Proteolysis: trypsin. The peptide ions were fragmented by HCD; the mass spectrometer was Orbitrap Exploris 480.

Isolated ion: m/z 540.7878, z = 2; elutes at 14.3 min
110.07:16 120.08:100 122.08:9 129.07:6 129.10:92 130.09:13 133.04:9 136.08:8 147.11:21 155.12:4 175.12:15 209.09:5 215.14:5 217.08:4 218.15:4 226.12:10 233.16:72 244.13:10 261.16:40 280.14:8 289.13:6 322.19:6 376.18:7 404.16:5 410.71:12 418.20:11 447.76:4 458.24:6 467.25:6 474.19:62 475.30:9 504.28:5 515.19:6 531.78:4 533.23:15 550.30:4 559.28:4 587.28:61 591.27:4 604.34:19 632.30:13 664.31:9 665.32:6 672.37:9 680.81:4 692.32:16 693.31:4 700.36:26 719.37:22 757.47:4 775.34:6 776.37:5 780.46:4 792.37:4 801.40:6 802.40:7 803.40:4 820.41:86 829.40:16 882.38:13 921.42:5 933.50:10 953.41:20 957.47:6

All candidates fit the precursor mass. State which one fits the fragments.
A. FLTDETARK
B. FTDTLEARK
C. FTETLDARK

A, namely FLTDETARK.

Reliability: very high
Peaks accounted for:
m/z 147.11: y1+
m/z 475.30: y4+
m/z 604.34: y5+
m/z 719.37: y6+
m/z 820.41: y7+
m/z 410.71: y7++
m/z 933.50: y8+
m/z 467.25: y8++
m/z 261.16: b2+
m/z 129.10: y1-H2O+
m/z 130.09: y1-NH3+
m/z 802.40: y7-H2O+
m/z 233.16: a2+
m/z 531.78: parent-H2O++
m/z 215.14: internal LT
m/z 217.08: internal TD
m/z 120.08: imm(F)